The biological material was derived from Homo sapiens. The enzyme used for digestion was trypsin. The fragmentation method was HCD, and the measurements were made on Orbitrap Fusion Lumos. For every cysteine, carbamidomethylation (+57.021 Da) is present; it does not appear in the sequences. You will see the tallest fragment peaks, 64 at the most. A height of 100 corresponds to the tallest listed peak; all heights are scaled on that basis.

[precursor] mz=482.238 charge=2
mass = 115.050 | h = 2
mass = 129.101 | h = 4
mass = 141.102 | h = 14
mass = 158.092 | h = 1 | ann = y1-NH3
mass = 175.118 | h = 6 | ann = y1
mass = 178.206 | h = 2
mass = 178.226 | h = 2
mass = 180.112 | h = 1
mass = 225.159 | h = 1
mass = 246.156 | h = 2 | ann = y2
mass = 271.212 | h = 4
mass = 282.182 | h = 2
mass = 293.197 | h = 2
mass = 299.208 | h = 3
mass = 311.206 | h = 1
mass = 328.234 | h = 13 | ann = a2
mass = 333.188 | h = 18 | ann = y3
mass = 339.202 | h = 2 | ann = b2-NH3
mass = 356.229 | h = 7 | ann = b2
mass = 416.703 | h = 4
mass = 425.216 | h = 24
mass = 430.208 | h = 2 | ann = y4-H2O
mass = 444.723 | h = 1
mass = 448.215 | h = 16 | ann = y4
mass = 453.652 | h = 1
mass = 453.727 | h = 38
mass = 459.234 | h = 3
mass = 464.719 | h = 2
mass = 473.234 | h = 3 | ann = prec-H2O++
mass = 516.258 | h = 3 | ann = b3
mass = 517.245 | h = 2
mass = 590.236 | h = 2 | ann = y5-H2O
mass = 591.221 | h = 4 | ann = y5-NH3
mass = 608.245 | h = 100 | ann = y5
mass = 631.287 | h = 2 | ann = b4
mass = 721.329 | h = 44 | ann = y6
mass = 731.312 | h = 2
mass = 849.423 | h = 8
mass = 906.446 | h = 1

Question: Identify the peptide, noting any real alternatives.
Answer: K[GG]LCDSAR 0.99

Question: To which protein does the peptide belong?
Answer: E3 ubiquitin-protein ligase RNF213 (RNF213, Q63HN8), residues 1508 to 1514.

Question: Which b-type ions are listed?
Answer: b2, b3 and b4.